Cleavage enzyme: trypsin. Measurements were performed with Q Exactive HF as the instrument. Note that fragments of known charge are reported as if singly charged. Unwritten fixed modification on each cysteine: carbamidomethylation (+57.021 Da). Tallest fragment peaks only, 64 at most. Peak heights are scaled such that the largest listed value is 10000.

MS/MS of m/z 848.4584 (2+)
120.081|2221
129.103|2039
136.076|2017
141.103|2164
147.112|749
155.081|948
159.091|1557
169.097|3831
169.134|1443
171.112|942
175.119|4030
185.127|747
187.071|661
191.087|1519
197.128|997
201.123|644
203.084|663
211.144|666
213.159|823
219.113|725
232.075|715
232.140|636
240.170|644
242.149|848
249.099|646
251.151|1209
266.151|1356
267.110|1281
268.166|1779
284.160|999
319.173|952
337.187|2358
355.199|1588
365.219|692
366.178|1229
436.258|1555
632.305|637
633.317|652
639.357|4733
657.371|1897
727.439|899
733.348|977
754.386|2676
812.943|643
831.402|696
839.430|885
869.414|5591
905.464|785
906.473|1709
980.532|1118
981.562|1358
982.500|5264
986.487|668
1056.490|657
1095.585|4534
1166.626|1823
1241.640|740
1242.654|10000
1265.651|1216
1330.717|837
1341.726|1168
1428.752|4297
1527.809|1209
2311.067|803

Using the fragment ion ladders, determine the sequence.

The precursor ion at m/z 848.4584 carries charge 2+, so its neutral mass is 1694.902 Da.

From the C-terminus, the y series, with water plus one proton (19.018) as its origin:
y1 175.119: +156.101 = R
y? 639.357: +464.238 = a gap of unknown composition
y? 754.386: +115.029 = D
y? 869.414: +115.028 = D
y? 982.500: +113.086 = L/I
y? 1095.585: +113.085 = L/I
y? 1242.654: +147.069 = F
y? 1341.726: +99.072 = V
y? 1428.752: +87.026 = S
y? 1527.809: +99.057 = V
From the final y ion to the full peptide (MH+): 168.10 = possibly A + P

The b ladder begins at 1.007 (a proton) and is read from the N-terminus:
b2 169.097: +168.090 = possibly A + P
b3 268.166: +99.069 = V
b4 355.199: +87.033 = S

The steps fix [168.090]VSVFLLDD[464.238]R, where a mass stands for residues that they leave open. Mass does not tell L from I, so L stands for either.

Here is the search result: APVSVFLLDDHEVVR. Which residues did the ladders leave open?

AP weighs 168.090, for the gap of 168.090.
HEVV weighs 464.238, for the gap of 464.238.
Total: 1694.899 Da calculated, 1694.902 Da from the precursor.

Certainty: 99%
Marked peaks: 120.081 = imm(F); 141.103 = a2+; 169.097 = b2+; 169.134 = int(PV-CO); 175.119 = y1+; 197.128 = int(PV); 240.170 = a3+; 249.099 = int(HE-H2O); 266.151 = int(PVS-H2O); 267.110 = int(HE); 268.166 = b3+; 284.160 = int(PVS); 337.187 = b4-H2O+; 355.199 = b4+; 366.178 = int(HEV); 436.258 = b5-H2O+; 639.357 = y5+; 754.386 = y6+; 812.943 = y14++; 869.414 = y7+; 982.500 = y8+; 1095.585 = y9+; 1242.654 = y10+; 1341.726 = y11+; 1428.752 = y12+; 1527.809 = y13+